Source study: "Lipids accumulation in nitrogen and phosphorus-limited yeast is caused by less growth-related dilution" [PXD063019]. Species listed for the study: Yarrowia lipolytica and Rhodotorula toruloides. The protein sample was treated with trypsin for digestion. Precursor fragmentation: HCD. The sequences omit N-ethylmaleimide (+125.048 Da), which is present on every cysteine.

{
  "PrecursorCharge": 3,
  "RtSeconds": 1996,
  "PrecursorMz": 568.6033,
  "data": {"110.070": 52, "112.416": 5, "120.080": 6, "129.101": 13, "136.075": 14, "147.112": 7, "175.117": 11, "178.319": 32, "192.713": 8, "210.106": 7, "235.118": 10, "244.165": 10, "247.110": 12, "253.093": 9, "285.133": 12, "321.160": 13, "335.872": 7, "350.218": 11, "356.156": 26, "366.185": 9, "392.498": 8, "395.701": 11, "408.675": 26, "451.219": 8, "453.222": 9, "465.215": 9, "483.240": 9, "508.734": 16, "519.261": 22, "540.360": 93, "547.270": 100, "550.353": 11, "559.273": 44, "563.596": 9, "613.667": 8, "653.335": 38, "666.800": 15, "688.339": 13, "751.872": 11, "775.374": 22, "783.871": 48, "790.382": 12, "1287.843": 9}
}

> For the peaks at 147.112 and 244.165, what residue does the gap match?
Gap 97.053: proline (P), residue mass 97.053.

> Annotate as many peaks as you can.
- 147.112: y1 +K
- 244.165: y2 +P
- 688.339: y7
- 775.374: y8 +S
- 783.871: y14^2
- 253.093: b2 +HD
- 408.675: b6^2
- 465.215: b7^2 +L
- 508.734: b8^2 +S
- 666.800: b11^2 +MAN
- 129.101: y1-H2O
- 751.872: y14-CH4SO^2
- 547.270: precursor-CH4SO^3
- 110.070: immonium H
- 136.075: immonium Y

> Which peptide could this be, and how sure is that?
HDRPYM[Oxidation]LSMANAGPK, very strong

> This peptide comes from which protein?
peptidylprolyl isomerase (Rt10032_c13g5062, A0A511KMC5, Rhodotorula toruloides), residues 604 to 618; it is shared, with other genes numbering 3.

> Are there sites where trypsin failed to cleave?
Zero.